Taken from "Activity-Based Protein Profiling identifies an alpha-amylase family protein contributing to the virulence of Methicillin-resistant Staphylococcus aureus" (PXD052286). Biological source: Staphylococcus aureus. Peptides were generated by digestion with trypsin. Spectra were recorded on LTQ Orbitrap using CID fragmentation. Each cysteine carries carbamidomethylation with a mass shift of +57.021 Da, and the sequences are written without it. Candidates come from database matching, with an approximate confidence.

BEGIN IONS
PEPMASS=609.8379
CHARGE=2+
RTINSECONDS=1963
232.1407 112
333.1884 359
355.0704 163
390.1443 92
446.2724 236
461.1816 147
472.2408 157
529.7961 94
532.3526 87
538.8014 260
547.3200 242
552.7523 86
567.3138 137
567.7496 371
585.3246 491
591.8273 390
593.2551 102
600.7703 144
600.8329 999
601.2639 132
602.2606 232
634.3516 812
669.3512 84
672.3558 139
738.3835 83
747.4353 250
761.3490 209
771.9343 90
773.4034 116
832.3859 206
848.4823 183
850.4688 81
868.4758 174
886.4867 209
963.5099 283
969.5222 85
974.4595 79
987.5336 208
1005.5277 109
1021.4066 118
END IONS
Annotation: y(2) +GR at 232.1407; y(3) +T at 333.1884; y(4) +L at 446.2724; y(5) +T at 547.3200; y(6) +S at 634.3516; y(7) +L at 747.4353; y(8) +T at 848.4823; y(9) +D at 963.5099; y(10)++ +I at 538.8014; b(5) at 472.2408; b(6) +L at 585.3246; b(7) +S at 672.3558; b(8) +T at 773.4034; b(9) +L at 886.4867; b(10) +T at 987.5336; y(10)-H2O++ at 529.7961; b(6)-H2O at 567.3138; b(9)-H2O at 868.4758; b(10)-H2O at 969.5222; prec-H2O++ at 600.8329
Likeliest peptide: AAIDTLSTLTGR
Probability correct: 99%
Lower-ranked matches: none found
Modified residues: none
Theoretical neutral mass: 1217.6616 Da
Precursor mass error: -0.3 ppm
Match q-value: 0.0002
Precursor neutral mass: 1217.661 Da
Order not shown by the fragments: G11-R12